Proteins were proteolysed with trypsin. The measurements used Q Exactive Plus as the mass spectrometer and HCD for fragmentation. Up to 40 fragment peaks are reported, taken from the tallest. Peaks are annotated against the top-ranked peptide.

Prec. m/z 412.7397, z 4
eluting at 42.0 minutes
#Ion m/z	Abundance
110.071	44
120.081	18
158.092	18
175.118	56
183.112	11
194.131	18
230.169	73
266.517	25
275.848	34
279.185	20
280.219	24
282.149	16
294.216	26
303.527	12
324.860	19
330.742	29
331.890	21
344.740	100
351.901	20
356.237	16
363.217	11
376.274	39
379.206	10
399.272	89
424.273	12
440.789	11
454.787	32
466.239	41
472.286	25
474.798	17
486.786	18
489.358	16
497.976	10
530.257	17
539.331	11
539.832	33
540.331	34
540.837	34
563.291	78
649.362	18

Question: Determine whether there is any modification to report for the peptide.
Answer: Yes. What should be reported: a TMT 6/10/11-plex tag on the N-terminus, a TMT 6/10/11-plex tag on K2 and oxidation on M4.

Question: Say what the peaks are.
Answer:
y1: 175.12
y3: 379.21
y4: 466.24
y5: 563.29
y5(2+): 282.15
b2(2+): 344.74
b3(3+): 275.85
b4(2+): 486.79
b4(3+): 324.86
y1-NH3: 158.09
H immonium: 110.07
F immonium: 120.08
tag ion: 230.17

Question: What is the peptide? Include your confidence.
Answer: [TMT6plex]-TK[TMT6plex]HM[Oxidation]LPSGFR - 99%

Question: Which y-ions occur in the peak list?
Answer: y1, y3, y4 and y5.